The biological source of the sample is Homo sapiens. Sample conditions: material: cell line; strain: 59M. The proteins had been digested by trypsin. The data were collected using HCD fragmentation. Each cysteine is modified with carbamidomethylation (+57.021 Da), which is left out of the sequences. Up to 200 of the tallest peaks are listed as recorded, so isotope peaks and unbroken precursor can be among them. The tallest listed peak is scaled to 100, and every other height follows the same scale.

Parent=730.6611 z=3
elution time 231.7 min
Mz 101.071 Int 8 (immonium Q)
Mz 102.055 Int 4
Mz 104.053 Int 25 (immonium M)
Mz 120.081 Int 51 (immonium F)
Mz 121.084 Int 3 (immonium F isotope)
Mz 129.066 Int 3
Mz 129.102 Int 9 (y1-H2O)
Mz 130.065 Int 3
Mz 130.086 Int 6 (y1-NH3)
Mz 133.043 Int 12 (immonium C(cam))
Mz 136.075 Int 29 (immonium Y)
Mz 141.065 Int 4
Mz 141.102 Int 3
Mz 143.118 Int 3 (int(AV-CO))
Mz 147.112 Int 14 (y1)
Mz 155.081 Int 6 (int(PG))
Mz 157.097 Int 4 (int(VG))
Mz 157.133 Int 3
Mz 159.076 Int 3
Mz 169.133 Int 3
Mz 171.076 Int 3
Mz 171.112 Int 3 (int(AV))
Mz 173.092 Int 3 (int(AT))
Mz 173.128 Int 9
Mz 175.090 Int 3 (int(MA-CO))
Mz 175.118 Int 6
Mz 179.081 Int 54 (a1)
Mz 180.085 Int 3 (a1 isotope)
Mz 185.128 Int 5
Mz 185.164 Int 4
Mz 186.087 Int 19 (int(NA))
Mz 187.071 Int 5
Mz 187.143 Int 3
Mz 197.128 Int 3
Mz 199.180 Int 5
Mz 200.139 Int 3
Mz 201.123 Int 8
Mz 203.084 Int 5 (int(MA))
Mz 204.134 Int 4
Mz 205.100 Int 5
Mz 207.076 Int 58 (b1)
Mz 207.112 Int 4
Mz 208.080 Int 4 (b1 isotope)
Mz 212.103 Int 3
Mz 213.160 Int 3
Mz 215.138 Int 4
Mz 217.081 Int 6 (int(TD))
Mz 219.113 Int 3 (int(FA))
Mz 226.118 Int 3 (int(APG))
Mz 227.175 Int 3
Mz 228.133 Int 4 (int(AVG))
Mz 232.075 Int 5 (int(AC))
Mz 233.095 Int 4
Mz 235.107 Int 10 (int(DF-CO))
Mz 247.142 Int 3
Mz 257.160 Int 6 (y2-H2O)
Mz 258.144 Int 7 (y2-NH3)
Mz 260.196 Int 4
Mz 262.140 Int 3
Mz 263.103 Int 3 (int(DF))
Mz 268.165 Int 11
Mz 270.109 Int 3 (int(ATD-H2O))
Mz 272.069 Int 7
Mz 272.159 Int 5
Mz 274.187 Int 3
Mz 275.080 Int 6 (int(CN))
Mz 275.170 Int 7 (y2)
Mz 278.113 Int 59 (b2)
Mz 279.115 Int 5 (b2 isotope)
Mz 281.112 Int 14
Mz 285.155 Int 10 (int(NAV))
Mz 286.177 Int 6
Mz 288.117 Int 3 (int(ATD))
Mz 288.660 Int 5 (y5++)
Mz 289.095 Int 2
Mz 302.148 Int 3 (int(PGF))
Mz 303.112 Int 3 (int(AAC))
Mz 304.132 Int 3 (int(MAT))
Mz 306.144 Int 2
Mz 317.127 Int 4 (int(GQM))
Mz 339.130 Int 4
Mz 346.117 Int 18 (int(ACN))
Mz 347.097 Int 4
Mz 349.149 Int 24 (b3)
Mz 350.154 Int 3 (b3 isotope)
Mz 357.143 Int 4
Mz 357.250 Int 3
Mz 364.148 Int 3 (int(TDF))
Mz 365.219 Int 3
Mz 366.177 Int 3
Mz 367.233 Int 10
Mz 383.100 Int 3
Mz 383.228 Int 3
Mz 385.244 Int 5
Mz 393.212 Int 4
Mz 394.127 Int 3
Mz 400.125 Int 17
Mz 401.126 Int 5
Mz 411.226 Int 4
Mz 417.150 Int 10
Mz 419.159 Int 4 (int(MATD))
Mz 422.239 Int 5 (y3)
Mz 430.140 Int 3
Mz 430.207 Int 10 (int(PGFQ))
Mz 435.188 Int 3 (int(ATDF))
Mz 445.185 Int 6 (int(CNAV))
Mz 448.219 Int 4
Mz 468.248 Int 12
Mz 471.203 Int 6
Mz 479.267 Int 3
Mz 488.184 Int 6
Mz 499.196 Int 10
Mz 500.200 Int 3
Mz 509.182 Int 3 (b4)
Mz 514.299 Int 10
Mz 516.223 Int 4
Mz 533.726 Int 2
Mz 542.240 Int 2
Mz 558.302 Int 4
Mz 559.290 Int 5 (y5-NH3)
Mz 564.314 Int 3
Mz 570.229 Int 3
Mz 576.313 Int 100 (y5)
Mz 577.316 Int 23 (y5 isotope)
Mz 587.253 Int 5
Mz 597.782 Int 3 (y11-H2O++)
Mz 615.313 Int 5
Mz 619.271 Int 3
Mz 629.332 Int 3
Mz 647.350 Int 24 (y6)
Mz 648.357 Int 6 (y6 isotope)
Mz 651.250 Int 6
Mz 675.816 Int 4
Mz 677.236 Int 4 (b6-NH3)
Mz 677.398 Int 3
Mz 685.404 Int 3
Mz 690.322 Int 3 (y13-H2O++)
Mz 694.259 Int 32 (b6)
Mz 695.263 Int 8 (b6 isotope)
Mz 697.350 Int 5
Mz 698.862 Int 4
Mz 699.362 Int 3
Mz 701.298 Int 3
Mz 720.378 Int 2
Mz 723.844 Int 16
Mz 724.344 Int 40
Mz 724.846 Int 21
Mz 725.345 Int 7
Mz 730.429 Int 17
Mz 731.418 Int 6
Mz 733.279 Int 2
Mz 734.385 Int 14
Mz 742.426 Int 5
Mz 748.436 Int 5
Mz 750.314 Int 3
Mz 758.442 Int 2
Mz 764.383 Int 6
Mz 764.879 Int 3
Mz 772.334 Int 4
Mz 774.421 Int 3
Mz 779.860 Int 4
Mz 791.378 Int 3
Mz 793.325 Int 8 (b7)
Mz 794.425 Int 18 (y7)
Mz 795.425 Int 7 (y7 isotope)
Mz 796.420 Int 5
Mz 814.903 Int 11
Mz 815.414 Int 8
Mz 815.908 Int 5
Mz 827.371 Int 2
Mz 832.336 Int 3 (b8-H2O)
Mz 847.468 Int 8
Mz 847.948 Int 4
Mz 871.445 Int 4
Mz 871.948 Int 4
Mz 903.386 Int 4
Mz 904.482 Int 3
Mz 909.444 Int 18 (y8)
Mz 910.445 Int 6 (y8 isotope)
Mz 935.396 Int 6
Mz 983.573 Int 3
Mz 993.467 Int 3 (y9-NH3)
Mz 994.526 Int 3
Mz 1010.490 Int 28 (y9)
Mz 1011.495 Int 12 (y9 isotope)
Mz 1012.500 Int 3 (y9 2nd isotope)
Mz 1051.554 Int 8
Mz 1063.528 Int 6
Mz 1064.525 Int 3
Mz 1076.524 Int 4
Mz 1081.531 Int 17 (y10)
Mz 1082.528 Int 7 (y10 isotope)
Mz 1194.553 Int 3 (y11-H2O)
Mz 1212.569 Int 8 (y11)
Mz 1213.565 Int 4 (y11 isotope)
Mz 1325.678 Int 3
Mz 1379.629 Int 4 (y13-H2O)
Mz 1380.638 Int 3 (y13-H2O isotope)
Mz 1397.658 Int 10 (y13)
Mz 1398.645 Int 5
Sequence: [Carbamyl]-YAACNAVGQMATDFAPGFQK [99%]
Monoisotopic mass: 2188.9670 Da; Cleavages seen: 16 of 19; Protein: Importin-5 (IPO5, O00410); Residues: 417-436; Species: Homo sapiens; Precursor neutral mass: 2188.961 Da